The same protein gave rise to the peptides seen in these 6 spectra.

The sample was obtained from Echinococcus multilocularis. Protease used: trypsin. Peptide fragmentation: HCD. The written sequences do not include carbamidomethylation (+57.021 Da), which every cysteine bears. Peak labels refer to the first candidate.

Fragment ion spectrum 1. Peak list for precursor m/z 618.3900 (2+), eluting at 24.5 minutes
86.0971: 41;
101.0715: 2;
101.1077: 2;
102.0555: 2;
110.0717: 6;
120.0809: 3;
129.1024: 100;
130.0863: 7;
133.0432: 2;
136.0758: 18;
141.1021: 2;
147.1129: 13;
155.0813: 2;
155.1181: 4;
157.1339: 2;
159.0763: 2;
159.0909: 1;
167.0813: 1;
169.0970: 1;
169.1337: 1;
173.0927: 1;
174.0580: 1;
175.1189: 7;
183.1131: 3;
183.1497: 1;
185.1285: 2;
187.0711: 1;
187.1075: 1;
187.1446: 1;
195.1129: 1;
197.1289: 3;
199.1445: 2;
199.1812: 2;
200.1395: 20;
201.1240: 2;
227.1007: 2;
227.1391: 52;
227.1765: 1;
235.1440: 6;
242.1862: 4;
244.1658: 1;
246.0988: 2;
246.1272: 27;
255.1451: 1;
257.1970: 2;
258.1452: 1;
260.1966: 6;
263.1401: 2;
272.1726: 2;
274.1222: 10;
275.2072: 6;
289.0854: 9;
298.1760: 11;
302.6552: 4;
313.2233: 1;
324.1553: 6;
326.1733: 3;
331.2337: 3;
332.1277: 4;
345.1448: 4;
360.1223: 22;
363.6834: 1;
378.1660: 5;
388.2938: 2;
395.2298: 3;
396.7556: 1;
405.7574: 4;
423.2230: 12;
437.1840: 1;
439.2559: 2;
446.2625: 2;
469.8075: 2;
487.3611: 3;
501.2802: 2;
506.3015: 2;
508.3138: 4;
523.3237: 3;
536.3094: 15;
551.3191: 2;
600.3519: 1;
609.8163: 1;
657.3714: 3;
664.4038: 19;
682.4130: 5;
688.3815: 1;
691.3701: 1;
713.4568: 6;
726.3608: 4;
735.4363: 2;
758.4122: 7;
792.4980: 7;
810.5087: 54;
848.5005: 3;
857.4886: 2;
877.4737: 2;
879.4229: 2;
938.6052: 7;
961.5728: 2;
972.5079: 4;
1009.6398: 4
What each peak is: {"129.1024": "y1-H2O", "810.5087": "y7", "227.1391": "b2", "86.0971": "imm L/I", "664.4038": "int. PPEVLK", "536.3094": "int. PPEVL", "147.1129": "y1", "423.2230": "int. PPEV", "298.1760": "b3", "130.0863": "y1-NH3", "938.6052": "y8", "792.4980": "y7-H2O", "713.4568": "y6", "324.1553": "int. PPE", "275.2072": "y2", "405.7574": "y7(2+)", "1009.6398": "y9", "326.1733": "int. PEV", "487.3611": "y4", "523.3237": "b5", "199.1445": "a2", "506.3015": "b5-NH3", "439.2559": "int. PEVL", "388.2938": "y3", "961.5728": "b9", "102.0555": "imm E", "101.1077": "imm K", "257.1970": "y2-H2O", "469.8075": "y8(2+)", "396.7556": "y7-H2O(2+)", "313.2233": "int. LAK"}
Peptide call: (+42.01)-ALAKPPEVLKK [99%]

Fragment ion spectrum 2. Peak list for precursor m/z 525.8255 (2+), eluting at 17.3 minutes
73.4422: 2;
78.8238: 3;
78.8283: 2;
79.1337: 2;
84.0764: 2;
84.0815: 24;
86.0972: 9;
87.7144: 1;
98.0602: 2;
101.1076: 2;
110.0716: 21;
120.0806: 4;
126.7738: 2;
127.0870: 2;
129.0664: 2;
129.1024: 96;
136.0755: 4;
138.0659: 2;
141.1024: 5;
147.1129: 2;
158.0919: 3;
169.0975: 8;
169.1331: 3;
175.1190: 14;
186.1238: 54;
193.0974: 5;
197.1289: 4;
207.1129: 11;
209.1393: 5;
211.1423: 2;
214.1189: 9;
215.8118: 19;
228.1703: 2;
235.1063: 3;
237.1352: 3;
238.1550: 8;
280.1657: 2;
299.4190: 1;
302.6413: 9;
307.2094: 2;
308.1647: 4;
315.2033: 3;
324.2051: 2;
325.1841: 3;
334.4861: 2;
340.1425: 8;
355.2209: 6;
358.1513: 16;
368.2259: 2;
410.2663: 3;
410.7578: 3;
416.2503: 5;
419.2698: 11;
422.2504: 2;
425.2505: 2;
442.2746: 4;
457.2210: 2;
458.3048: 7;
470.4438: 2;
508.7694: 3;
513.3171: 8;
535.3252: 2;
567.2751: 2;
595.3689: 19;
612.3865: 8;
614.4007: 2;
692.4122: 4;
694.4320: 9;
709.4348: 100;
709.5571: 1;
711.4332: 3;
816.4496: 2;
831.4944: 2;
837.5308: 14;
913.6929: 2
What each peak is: {"709.4348": "y7", "186.1238": "a2", "84.0815": "imm K-NH3", "175.1190": "y1", "837.5308": "y8", "419.2698": "y8(2+)", "214.1189": "b2", "86.0972": "imm L/I", "513.3171": "y5", "612.3865": "y6", "355.2209": "y7(2+)", "442.2746": "y4", "692.4122": "y7-NH3", "197.1289": "int. PV", "410.7578": "y8-NH3(2+)", "158.0919": "y1-NH3", "169.1331": "int. PV-CO", "325.1841": "b3-NH3", "228.1703": "int. VK", "129.0664": "int. AG", "425.2505": "y4-NH3", "101.1076": "imm K", "368.2259": "y3-NH3", "535.3252": "int. PVAGPL", "324.2051": "b3-H2O", "211.1423": "int. PL"}
Peptide call: NVKPVAGPLR [99%]

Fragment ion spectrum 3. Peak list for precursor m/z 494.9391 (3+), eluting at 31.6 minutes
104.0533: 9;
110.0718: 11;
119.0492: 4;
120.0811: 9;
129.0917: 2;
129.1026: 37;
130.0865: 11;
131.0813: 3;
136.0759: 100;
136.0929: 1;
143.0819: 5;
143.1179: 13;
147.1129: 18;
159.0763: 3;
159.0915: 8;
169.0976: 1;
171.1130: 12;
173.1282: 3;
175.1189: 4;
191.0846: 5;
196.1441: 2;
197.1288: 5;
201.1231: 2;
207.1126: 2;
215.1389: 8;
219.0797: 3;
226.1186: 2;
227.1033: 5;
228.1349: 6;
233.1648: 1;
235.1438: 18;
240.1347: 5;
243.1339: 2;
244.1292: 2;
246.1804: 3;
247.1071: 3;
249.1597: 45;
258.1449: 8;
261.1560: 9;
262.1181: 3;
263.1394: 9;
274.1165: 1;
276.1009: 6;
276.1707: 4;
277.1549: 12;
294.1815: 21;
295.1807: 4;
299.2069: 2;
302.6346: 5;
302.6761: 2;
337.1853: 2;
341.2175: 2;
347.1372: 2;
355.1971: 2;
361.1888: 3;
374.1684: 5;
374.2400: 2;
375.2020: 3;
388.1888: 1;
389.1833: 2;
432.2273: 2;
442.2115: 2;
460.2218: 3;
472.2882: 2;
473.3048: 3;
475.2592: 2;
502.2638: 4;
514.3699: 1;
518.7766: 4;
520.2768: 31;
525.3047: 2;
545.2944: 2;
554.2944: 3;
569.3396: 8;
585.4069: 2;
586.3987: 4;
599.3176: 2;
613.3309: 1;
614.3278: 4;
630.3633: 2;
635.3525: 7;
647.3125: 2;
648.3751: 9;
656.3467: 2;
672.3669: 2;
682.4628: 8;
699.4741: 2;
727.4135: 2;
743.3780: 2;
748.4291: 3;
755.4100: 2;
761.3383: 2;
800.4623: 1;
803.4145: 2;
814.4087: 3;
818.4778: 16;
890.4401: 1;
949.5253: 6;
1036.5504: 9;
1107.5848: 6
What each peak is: {"136.0759": "imm Y", "249.1597": "a2", "129.1026": "y1-H2O", "520.2768": "y4", "294.1815": "y2", "235.1438": "int. YV-CO", "147.1129": "y1", "818.4778": "y7", "143.1179": "int. VA-CO", "171.1130": "int. VA", "277.1549": "b2", "130.0865": "y1-NH3", "120.0811": "imm F", "1036.5504": "y9", "263.1394": "int. YV", "648.3751": "y5", "104.0533": "imm M", "258.1449": "int. VAS", "949.5253": "y8", "276.1009": "int. SMG", "1107.5848": "y10", "191.0846": "int. SM-CO", "240.1347": "int. VAS-H2O", "227.1033": "int. PE", "374.1684": "int. PEF", "502.2638": "y4-H2O", "518.7766": "y9(2+)", "276.1707": "y2-H2O", "159.0763": "int. AS", "554.2944": "y10(2+)", "219.0797": "int. SM", "131.0813": "int. AS-CO", "347.1372": "int. ASMG", "355.1971": "int. KPE", "475.2592": "y8(2+)", "389.1833": "int. VASM", "337.1853": "int. KPE-H2O", "630.3633": "y5-H2O", "299.2069": "int. GLK", "545.2944": "y10-H2O(2+)", "800.4623": "y7-H2O"}
Peptide call: LYVASMGLKPEFK [99%]

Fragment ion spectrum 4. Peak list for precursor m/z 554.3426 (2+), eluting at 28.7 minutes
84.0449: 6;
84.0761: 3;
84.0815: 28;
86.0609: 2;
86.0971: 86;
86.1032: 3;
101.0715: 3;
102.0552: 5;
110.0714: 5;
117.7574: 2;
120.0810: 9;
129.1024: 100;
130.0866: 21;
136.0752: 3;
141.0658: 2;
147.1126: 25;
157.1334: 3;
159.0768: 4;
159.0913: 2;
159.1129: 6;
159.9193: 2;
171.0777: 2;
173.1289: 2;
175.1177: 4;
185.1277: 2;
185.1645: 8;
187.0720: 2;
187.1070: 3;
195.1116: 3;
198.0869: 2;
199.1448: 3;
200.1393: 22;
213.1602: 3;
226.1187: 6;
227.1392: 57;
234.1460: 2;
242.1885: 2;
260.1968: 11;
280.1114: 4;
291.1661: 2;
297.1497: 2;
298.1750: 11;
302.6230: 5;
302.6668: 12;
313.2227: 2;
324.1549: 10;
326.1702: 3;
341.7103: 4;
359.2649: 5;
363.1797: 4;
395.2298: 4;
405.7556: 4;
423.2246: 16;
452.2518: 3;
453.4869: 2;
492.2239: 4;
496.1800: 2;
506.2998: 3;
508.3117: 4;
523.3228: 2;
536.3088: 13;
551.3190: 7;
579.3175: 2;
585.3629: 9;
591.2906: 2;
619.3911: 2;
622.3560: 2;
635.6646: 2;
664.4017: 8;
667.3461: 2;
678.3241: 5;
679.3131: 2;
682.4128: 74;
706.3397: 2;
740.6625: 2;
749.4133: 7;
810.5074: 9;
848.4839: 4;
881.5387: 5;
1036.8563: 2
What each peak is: {"129.1024": "y1-H2O", "86.0971": "imm L/I", "682.4128": "y6", "227.1392": "b2", "84.0815": "imm K-NH3", "147.1126": "y1", "200.1393": "int. AK", "130.0866": "y1-NH3", "423.2246": "int. PPEV", "536.3088": "int. PPEVL", "298.1750": "b3", "260.1968": "y2", "324.1549": "int. PPE", "810.5074": "y7", "585.3629": "y5", "664.4017": "y6-H2O", "749.4133": "b7", "84.0449": "imm E-H2O", "881.5387": "y8", "102.0552": "imm E", "359.2649": "y3", "848.4839": "b8", "341.7103": "y6(2+)", "405.7556": "y7(2+)", "506.2998": "b5-NH3", "326.1702": "int. PEV", "452.2518": "int. KPPE", "199.1448": "a2", "157.1334": "int. LA-CO", "195.1116": "int. PP", "86.0609": "a1", "523.3228": "b5", "313.2227": "int. LAK", "185.1277": "int. LA"}
Peptide call: (+42.01)-ALAKPPEVLK [99%]
Probably co-isolated: VITSPQAADVSVEGMR (3+, m/z 553.95): y1 175.1177, b2 213.1602, y3 363.1797, y4 492.2239, y5 591.2906, y6 678.3241

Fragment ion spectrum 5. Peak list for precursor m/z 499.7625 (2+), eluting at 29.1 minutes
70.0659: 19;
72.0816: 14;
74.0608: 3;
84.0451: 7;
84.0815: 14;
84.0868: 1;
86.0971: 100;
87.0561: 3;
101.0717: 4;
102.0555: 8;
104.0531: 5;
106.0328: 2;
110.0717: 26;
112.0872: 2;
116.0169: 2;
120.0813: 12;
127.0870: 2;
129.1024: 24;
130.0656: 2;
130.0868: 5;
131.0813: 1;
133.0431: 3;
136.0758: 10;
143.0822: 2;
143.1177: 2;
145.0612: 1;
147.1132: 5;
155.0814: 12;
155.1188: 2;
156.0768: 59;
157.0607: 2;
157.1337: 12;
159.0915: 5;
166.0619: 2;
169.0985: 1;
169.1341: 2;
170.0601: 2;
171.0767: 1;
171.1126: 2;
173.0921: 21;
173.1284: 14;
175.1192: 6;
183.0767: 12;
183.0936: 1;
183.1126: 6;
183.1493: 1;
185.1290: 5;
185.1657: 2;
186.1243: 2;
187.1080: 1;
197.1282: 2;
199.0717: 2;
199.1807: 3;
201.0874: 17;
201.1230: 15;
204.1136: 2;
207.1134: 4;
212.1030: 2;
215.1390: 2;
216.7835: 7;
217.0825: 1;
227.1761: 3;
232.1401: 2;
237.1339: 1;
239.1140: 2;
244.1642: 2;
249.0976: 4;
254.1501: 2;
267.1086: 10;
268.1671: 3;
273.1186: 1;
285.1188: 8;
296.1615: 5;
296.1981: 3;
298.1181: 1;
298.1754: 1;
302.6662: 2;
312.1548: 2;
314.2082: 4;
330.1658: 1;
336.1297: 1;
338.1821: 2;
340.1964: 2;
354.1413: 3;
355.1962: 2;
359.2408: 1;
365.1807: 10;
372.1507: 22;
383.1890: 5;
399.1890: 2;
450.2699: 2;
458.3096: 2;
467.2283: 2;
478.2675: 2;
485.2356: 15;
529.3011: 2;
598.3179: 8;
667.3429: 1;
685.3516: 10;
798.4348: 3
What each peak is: {"86.0971": "imm L/I", "156.0768": "y1", "110.0717": "imm H", "372.1507": "y3", "173.0921": "a2", "201.0874": "b2", "201.1230": "int. LS", "485.2356": "y4", "173.1284": "int. LS-CO", "157.1337": "int. AL-CO", "183.0767": "b2-H2O", "685.3516": "y6", "267.1086": "y2-H2O", "598.3179": "y5", "102.0555": "a1", "285.1188": "y2", "84.0451": "imm E-H2O", "183.1126": "int. LS-H2O", "383.1890": "b4-H2O", "185.1290": "int. AL", "296.1615": "b3-H2O", "314.2082": "int. LSL", "296.1981": "int. LSL-H2O", "354.1413": "y3-H2O", "199.1807": "int. LL-CO", "798.4348": "y7", "227.1761": "int. LL", "467.2283": "y4-H2O", "312.1548": "int. LSE-H2O", "199.0717": "int. SE-H2O", "330.1658": "int. LSE", "667.3429": "y6-H2O", "217.0825": "int. SE"}
Peptide call: EALSLLSEH [99%]

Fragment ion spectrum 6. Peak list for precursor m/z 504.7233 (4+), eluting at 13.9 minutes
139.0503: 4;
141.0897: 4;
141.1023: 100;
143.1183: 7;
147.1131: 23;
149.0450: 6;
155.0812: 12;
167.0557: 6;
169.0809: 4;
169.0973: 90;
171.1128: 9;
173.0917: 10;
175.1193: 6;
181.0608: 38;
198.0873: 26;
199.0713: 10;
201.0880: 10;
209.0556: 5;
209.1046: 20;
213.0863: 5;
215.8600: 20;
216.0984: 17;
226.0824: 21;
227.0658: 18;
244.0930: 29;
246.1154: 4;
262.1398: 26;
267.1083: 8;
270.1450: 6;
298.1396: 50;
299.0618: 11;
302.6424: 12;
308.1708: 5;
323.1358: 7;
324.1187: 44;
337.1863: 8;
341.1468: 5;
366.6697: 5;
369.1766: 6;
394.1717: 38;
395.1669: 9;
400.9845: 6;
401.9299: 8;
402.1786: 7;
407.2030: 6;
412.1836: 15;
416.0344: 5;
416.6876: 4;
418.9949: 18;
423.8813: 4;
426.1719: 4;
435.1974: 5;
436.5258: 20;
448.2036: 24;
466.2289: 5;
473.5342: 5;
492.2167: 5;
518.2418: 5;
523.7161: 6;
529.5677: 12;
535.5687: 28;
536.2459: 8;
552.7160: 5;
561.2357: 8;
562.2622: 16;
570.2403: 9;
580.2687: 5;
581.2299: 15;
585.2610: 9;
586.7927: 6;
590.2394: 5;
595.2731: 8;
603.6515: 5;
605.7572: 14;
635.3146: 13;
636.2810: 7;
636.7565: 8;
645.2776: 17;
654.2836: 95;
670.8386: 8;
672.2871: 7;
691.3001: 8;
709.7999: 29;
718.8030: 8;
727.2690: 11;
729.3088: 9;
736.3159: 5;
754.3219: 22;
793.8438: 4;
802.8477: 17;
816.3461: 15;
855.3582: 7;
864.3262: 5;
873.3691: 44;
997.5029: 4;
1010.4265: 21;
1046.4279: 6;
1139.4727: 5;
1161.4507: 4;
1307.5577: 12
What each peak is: {"141.1023": "int. PA-CO", "654.2836": "y13(2+)", "169.0973": "int. PA", "298.1396": "int. PAE", "873.3691": "y9", "324.1187": "b3-NH3", "394.1717": "b4-H2O", "709.7999": "y14-H2O(2+)", "244.0930": "b2", "535.5687": "y16(3+)", "262.1398": "y2", "448.2036": "y4", "147.1131": "y1", "754.3219": "y15(2+)", "1010.4265": "y10", "226.0824": "b2-H2O", "436.5258": "y13(3+)", "227.0658": "b2-NH3", "645.2776": "y13-H2O(2+)", "802.8477": "y16(2+)", "216.0984": "a2", "562.2622": "b6-H2O", "412.1836": "b4", "816.3461": "y8", "605.7572": "y12(2+)", "1307.5577": "y13", "201.0880": "int. AE", "173.0917": "int. AE-CO", "729.3088": "y7", "570.2403": "y11(2+)", "395.1669": "int. AEHG", "585.2610": "y5", "561.2357": "y11-H2O(2+)", "718.8030": "y14(2+)", "691.3001": "b7-H2O", "595.2731": "int. PAEPAE", "337.1863": "int. PAPA", "267.1083": "int. EH", "855.3582": "y9-H2O", "323.1358": "b3-H2O", "672.2871": "y6", "369.1766": "int. APAE", "435.1974": "int. PAEH", "1139.4727": "y11", "213.0863": "int. DP", "580.2687": "b6", "492.2167": "int. PAEHG", "466.2289": "int. PAPAE", "341.1468": "b3", "793.8438": "y16-H2O(2+)"}
Peptide call: QDPAPAEPAEHGSGSHGEDK [99%]

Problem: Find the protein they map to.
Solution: Vacuolar protein sorting associated protein VTA1 (A0A068YAL4).

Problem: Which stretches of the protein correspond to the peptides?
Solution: ALAKPPEVLK (2-11), ALAKPPEVLKK (2-12), LYVASMGLKPEFK (36-48), NVKPVAGPLR (155-164), QDPAPAEPAEHGSGSHGEDK (191-210), EALSLLSEH (247-255).

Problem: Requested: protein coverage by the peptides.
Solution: Residues covered: 63; residues in the protein: 255; coverage: 25%.